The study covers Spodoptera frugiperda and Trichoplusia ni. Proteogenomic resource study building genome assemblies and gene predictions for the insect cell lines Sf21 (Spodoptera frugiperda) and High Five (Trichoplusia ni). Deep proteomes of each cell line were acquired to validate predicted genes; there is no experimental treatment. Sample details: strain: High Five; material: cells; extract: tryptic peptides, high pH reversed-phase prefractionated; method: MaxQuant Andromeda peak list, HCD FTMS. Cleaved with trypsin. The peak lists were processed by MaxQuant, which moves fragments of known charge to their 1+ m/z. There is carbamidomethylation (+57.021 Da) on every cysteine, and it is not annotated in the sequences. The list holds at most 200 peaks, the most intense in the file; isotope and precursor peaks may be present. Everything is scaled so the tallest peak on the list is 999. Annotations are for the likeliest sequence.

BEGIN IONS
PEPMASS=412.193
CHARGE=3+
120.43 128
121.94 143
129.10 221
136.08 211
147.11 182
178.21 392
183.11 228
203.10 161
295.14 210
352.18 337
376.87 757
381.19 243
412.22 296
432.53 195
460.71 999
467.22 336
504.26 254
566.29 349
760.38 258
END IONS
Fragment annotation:
* 467.22 = y3 +YER
* 566.29 = y4 +V
* 352.18 = y5(2+) +H
* 760.38 = y6 +G
* 460.71 = y7(2+) +C
* 136.08 = immonium Y
Ranked matches:
  NTVCGHVYER: confident
Molecular formula: C51H79N17O17S; Calculated mass: 1233.5561 Da; Bonds covered: 5 of 9; From protein: E3 SUMO-protein ligase NSE2 (LOC113495326, A0A7E5VN88); Protein's organism: Trichoplusia ni; Measured neutral mass: 1233.557 Da